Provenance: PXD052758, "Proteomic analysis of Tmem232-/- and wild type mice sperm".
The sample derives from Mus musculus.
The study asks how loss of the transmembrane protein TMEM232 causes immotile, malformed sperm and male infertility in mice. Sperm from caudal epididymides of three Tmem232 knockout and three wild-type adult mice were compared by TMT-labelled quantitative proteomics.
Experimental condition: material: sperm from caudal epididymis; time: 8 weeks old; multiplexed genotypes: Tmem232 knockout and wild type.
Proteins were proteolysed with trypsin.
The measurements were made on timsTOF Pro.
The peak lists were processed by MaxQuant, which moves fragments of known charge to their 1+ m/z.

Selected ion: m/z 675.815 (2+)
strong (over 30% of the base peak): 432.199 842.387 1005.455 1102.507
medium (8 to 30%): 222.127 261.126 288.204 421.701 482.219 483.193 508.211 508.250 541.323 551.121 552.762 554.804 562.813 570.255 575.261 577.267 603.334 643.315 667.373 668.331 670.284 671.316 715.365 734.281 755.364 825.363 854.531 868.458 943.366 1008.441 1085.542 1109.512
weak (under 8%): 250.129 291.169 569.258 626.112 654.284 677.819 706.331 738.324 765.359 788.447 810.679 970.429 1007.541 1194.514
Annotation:
y3 +PC[Carbamidomethyl]R: 432.199
y4 +H: 569.258
y5 +V: 668.331
y6 +S: 755.364
y7 +S: 842.387
y7²⁺: 421.701
y8 +Y: 1005.455
y9 +P: 1102.507
y6-NH3: 738.324
y7-NH3: 825.363
int PYSSVH: 671.316
Putative peptide: TFPYSSVHPC[Carbamidomethyl]R, 0.99
Formula: C60H87N17O17S
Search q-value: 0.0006
Protein match: SPEM family member 3 (Spem3, A0A1B0GT45)
Protein's organism: Mus musculus
Neutral mass: 1349.615 Da